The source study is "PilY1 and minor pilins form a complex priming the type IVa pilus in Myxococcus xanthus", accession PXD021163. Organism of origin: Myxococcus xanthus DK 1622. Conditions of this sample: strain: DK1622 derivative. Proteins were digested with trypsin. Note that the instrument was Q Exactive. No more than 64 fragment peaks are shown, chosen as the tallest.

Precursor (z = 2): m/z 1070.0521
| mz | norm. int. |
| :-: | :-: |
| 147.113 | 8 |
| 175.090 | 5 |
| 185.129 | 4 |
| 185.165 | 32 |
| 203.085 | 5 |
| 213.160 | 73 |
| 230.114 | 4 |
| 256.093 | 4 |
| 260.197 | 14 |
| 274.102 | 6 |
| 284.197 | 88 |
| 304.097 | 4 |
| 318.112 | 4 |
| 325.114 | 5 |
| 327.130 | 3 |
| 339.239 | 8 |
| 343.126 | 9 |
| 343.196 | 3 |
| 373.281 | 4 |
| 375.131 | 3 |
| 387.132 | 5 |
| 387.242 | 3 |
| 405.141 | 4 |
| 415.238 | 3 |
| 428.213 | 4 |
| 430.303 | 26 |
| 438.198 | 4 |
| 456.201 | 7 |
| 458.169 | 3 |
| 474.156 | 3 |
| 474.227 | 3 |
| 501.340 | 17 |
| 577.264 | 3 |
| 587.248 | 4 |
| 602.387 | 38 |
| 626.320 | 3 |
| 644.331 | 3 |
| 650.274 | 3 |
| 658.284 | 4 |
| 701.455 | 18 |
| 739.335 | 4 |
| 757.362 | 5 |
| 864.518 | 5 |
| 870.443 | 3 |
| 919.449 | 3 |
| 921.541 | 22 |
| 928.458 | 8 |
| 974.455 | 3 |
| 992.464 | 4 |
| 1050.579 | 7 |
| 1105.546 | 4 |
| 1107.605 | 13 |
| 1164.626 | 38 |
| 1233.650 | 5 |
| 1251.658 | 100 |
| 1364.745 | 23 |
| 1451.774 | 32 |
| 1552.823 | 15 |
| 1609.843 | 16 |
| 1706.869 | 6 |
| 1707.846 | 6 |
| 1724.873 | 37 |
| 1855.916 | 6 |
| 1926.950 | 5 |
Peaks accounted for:
  147.11 y1 +K
  260.20 y2 +L
  373.28 y3 +L
  430.30 y4 +G
  501.34 y5 +A
  602.39 y6 +T
  701.46 y7 +V
  864.52 y8 +Y
  921.54 y9 +G
  1050.58 y10 +E
  1107.61 y11 +G
  1164.63 y12 +G
  1251.66 y13 +S
  1364.75 y14 +I
  1451.77 y15 +S
  1552.82 y16 +T
  1609.84 y17 +G
  1724.87 y18 +D
  1855.92 y19 +M
  928.46 y19^2
  1926.95 y20 +A
  213.16 b2 +VL
  284.20 b3 +A
  415.24 b4 +M
  1233.65 y13-18
  1706.87 y18-18
  1707.85 y18-17
  919.45 y19-18^2
  757.36 b8-18
  870.44 b9-18
  185.17 a2
  387.24 a4
  175.09 AM-28 internal
  185.13 LA internal
  203.09 AM internal
  230.11 TAG internal
  256.09 DGT-18 internal
  274.10 DGT internal
  304.10 MDG internal
  318.11 AMD internal
  343.20 TAGL internal
  375.13 AMDG internal
  405.14 MDGT internal
Peptide call: VLAMDGTSISGGEGYVTAGLLK - near certain
Mods: none | Formula: C93H155N23O32S | Calculated monoisotopic mass: 2138.0929 Da | Precursor error: -1.5 ppm | Explained intensity: 89% | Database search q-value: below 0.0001 | Source protein: Patatin-like phospholipase family protein (MXAN_4295, Q1D4F3) | Organism: Myxococcus xanthus | Observed mass: 2138.090 Da | Residues the ladder does not order: V1-L2